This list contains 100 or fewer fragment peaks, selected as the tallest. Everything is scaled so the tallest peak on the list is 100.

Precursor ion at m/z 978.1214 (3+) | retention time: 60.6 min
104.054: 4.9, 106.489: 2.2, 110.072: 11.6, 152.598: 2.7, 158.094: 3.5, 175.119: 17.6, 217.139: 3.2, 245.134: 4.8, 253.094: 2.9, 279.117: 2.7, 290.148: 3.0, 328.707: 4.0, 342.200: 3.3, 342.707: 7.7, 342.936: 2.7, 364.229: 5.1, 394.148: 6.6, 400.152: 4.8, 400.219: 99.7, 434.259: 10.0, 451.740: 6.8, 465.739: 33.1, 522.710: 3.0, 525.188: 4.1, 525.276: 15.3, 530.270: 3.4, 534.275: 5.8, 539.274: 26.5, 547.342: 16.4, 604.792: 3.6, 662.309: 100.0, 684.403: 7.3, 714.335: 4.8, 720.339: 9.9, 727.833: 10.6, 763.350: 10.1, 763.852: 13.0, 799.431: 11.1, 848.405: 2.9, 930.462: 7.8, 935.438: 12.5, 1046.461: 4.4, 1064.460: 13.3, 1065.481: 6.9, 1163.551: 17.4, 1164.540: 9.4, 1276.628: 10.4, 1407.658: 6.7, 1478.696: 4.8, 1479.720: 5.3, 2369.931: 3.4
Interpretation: (+304.21)-ELHDMFMDMAMLVESQGEMIDR [confident, 99%]
Mods: a TMTpro tag on the N-terminus
Monoisotopic mass: 2931.3270 Da
Intensity explained: 87%
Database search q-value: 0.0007
Measured neutral mass: 2931.342 Da
Assignments:
imm M 104.054
imm H 110.072
y1-NH3 158.094
y1 175.119
ML-CO internal 217.139
ML internal 245.134
HD internal 253.094
MF internal 279.117
y2 290.148
b3(2+) 342.707
DMF internal 394.148
b4(2+) 400.219
b1 434.259
b5(2+) 465.739
DMFM internal 525.188
b6-H2O(2+) 530.270
y4 534.275
b6(2+) 539.274
b2 547.342
b7(2+) 604.792
b8(2+) 662.309
b3 684.403
y6 720.339
b9(2+) 727.833
b10(2+) 763.350
b10(2+) isotope 763.852
b4 799.431
y7 848.405
b5 930.462
y8 935.438
y9-H2O 1046.461
y9 1064.460
y10 1163.551
y11 1276.628
y12 1407.658
y13 1478.696

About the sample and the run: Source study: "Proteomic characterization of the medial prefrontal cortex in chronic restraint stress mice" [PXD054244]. Organism of origin: Mus musculus. Conditions of this sample: material: medial prefrontal cortex. The digestion used trypsin. The measurements were made on Orbitrap Fusion Lumos.